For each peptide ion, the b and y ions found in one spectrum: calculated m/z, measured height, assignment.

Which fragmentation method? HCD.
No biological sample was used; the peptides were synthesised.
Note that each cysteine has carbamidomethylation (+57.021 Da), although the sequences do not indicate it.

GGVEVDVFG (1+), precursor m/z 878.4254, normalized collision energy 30
* 214.1186 <48> (b3)
* 223.1077 <19> (y2)
* 322.1761 <3> (y3)
* 343.1612 <100> (b4)
* 437.2031 <2> (y4)
* 442.2296 <37> (b5)
* 557.2566 <85> (b6)
* 656.3250 <27> (b7)
* 803.3934 <4> (b8)

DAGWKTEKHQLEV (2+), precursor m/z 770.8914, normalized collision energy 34
* 118.0863 <8> (y1)
* 187.0713 <66> (b2)
* 244.0928 <38> (b3)
* 247.1288 <12> (y2)
* 360.2129 <7> (y3)
* 430.1721 <58> (b4)
* 488.2715 <16> (y4)
* 527.2593 <24> (b9++)
* 556.3090 <25> (y9++)
* 558.2671 <5> (b5)
* 591.2885 <100> (b10++)
* 625.3304 <97> (y5)
* 647.8306 <93> (b11++)
* 649.3486 <13> (y10++)
* 659.3148 <29> (b6)
* 677.8593 <21> (y11++)
* 712.3519 <87> (b12++)
* 713.3779 <28> (y12++)
* 753.4254 <39> (y6)
* 788.3574 <29> (b7)
* 882.4680 <15> (y7)
* 916.4523 <23> (b8)
* 983.5156 <42> (y8)
* 1053.5112 <10> (b9)
* 1111.6106 <44> (y9)
* 1181.5698 <12> (b10)

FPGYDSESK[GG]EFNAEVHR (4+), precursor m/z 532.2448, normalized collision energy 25
* 156.5926 <3> (y2++)
* 175.1190 <9> (y1)
* 206.1268 <15> (y3++)
* 245.1284 <14> (b2)
* 270.6481 <4> (y4++)
* 306.1666 <8> (y5++)
* 312.1779 <21> (y2)
* 363.1881 <7> (y6++)
* 411.2463 <43> (y3)
* 415.2108 <6> (y9+++)
* 436.7223 <18> (y7++)
* 444.2215 <18> (y10+++)
* 465.2133 <3> (b4)
* 487.2357 <3> (y11+++)
* 501.2436 <25> (y8++)
* 516.2463 <11> (y12+++)
* 540.2889 <35> (y4)
* 554.5886 <4> (y13+++)
* 580.2402 <22> (b5)
* 611.3260 <29> (y5)
* 627.7673 <7> (b10++)
* 627.9503 <37> (y15+++)
* 660.3011 <100> (y16+++)
* 665.8286 <46> (y10++)
* 667.2722 <15> (b6)
* 701.3015 <11> (b11++)
* 725.3689 <10> (y6)
* 730.3499 <9> (y11++)
* 758.3230 <8> (b12++)
* 773.8658 <14> (y12++)
* 793.8416 <9> (b13++)
* 796.3148 <18> (b7)
* 831.3793 <23> (y13++)
* 872.4373 <8> (y7)
* 883.3469 <9> (b8)
* 941.4218 <6> (y15++)

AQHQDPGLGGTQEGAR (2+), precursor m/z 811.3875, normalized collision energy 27
* 175.1190 <3> (y1)
* 200.1030 <2> (b2)
* 303.1775 <6> (y3)
* 337.1619 <22> (b3)
* 432.2201 <2> (y4)
* 465.2205 <19> (b4)
* 521.7675 <3> (y11++)
* 560.2787 <2> (y5)
* 580.2474 <63> (b5)
* 643.3102 <2> (y13++)
* 677.3002 <1> (b6)
* 711.8397 <96> (y14++)
* 718.3478 <4> (y7)
* 734.3217 <2> (b7)
* 775.3693 <16> (y8)
* 775.8690 <3> (y15++)
* 847.4057 <7> (b8)
* 888.4534 <3> (y9)
* 904.4272 <4> (b9)
* 945.4749 <3> (y10)
* 1042.5276 <100> (y11)
* 1157.5546 <28> (y12)
* 1285.6132 <18> (y13)
* 1319.5974 <3> (b13)
* 1422.6720 <5> (y14)
* 1447.6560 <2> (b15)

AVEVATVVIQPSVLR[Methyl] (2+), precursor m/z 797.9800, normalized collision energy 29
* 171.1128 <11> (b2)
* 189.1346 <4> (y1)
* 300.1554 <27> (b3)
* 399.2238 <18> (b4)
* 470.2609 <9> (b5)
* 571.3086 <10> (b6)
* 585.3719 <46> (y5)
* 670.3770 <8> (b7)
* 713.4304 <29> (y6)
* 769.4454 <7> (b8)
* 826.5145 <57> (y7)
* 925.5829 <100> (y8)
* 1024.6514 <25> (y9)
* 1125.6990 <41> (y10)
* 1196.7361 <29> (y11)
* 1295.8046 <4> (y12)
* 1424.8472 <1> (y13)

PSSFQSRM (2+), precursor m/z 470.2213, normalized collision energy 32
* 150.0583 <3> (y1)
* 185.0921 <18> (b2)
* 272.1241 <3> (b3)
* 306.1594 <2> (y2)
* 393.1915 <9> (y3)
* 521.2501 <15> (y4)
* 668.3185 <18> (y5)
* 755.3505 <53> (y6)
* 842.3825 <100> (y7)

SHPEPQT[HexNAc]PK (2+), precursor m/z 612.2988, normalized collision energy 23
* 225.0982 <100> (b2)
* 226.1004 <5> (b4++)
* 244.1656 <2> (y2)
* 451.1936 <4> (b4)
* 500.2533 <11> (y7++)
* 568.7828 <2> (y8++)
* 773.4039 <5> (y5)
* 902.4465 <1> (y6)
* 999.4993 <68> (y7)

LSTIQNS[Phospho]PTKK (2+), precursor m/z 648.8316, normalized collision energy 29
* 147.1128 <62> (y1)
* 201.1234 <44> (b2)
* 302.1711 <20> (b3)
* 473.3082 <63> (y4)
* 498.2497 <25> (y8++)
* 543.3137 <100> (b5)
* 548.7736 <95> (y9++)
* 592.2896 <95> (y10++)
* 640.3066 <95> (y5)
* 754.3495 <48> (y6)
* 882.4081 <36> (y7)
* 995.4921 <63> (y8)
* 1096.5398 <53> (y9)
* 1183.5719 <32> (y10)

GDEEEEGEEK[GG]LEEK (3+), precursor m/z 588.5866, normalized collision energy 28
* 147.1128 <26> (y1)
* 173.0557 <100> (b2)
* 259.6447 <1> (y4++)
* 276.1554 <49> (y2)
* 302.0983 <27> (b3)
* 380.7136 <15> (y5++)
* 405.1980 <41> (y3)
* 431.1409 <10> (b4)
* 445.2349 <13> (y6++)
* 509.7562 <9> (y7++)
* 518.2820 <60> (y4)
* 538.2669 <49> (y8++)
* 560.1835 <4> (b5)
* 602.7882 <28> (y9++)
* 667.3095 <39> (y10++)
* 689.2261 <2> (b6)
* 731.8308 <40> (y11++)
* 746.2475 <1> (b7)
* 760.4199 <23> (y5)
* 796.3521 <36> (y12++)
* 853.8656 <1> (y13++)
* 875.2901 <1> (b8)
* 889.4625 <24> (y6)
* 1018.5051 <7> (y7)
* 1075.5266 <29> (y8)
* 1204.5692 <11> (y9)
* 1333.6118 <4> (y10)

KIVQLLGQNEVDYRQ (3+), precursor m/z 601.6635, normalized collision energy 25
* 147.0764 <36> (y1)
* 242.1863 <4> (b2)
* 291.1375 <3> (y4++)
* 291.7023 <3> (b5++)
* 303.1775 <11> (y2)
* 340.6718 <9> (y5++)
* 341.2547 <11> (b3)
* 348.2444 <6> (b6++)
* 376.7551 <3> (b7++)
* 440.7844 <4> (b8++)
* 462.2145 <7> (y7++)
* 466.2408 <36> (y3)
* 469.3133 <10> (b4)
* 497.8058 <13> (b9++)
* 526.2438 <3> (y8++)
* 554.7545 <5> (y9++)
* 562.3271 <47> (b10++)
* 581.2678 <100> (y4)
* 582.3973 <35> (b5)
* 611.2966 <7> (y10++)
* 667.8386 <6> (y11++)
* 680.3362 <80> (y5)
* 695.4814 <35> (b6)
* 731.8679 <7> (y12++)
* 752.5029 <8> (b7)
* 809.3788 <20> (y6)
* 880.5615 <25> (b8)
* 923.4218 <20> (y7)
* 994.6044 <6> (b9)
* 1108.5018 <6> (y9)
* 1123.6470 <14> (b10)